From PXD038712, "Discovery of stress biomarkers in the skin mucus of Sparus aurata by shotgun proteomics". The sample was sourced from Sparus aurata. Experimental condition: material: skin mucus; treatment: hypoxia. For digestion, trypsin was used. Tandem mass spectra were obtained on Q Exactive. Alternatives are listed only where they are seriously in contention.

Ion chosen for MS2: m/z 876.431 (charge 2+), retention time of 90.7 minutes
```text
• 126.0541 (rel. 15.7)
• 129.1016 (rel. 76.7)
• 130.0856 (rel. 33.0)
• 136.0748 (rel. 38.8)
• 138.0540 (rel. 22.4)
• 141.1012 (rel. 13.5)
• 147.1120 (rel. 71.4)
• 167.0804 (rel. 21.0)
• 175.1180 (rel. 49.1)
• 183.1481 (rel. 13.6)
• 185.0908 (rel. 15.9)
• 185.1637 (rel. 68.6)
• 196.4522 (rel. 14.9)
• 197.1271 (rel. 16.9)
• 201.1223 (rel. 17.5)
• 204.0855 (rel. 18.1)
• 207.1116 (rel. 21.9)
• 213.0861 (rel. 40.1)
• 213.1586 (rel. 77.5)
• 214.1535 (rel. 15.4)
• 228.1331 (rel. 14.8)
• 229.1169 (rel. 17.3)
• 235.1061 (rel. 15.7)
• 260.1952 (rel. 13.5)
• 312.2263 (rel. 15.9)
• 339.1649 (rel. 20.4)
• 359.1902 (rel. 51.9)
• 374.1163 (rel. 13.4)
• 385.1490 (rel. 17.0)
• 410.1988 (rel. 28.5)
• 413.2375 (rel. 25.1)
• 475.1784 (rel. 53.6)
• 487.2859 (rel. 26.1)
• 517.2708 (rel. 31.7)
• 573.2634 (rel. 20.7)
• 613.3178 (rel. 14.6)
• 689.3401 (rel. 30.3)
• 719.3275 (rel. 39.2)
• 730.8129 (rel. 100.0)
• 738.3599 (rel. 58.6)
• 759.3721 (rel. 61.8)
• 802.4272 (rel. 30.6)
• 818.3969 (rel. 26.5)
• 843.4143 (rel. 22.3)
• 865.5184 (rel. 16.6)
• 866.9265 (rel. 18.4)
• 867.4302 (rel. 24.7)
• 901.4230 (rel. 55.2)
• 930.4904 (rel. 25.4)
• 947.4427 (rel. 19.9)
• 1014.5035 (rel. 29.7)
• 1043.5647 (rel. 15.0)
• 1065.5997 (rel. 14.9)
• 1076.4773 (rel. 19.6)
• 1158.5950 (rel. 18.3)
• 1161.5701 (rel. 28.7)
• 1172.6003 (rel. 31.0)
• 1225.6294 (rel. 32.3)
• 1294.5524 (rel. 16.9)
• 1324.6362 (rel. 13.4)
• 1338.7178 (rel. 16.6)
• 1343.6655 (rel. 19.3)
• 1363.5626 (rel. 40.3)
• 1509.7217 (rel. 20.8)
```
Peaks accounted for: {"y(1)": 147.1120, "y(3)": 359.1902, "y(4)": 487.2859, "y(6)": 689.3401, "y(7)": 802.4272, "y(8)": 930.4904, "y(9)": 1043.5647, "y(10)": 1158.5950, "y(13)²⁺": 759.3721, "b(2)": 235.1061, "y(1)-H2O": 129.1016, "y(1)-NH3": 130.0856, "a(2)": 207.1116, "int(PDFD)": 475.1784}
Potential peptides: {"FSPDFDIQISDKPDK": "very high"}
Molecular formula: C79H118N18O27
Theoretical neutral mass: 1750.8414 Da
Share of listed intensity explained: 28%
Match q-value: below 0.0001
From protein: Arsenite methyltransferase (zgc:153372, A0A671XKW9)
Position in protein: 315-329
Protein's organism: Sparus aurata
Observed mass: 1750.847 Da
Order taken from the database: F1-S2, P3-F5, S10-D11, P13-D14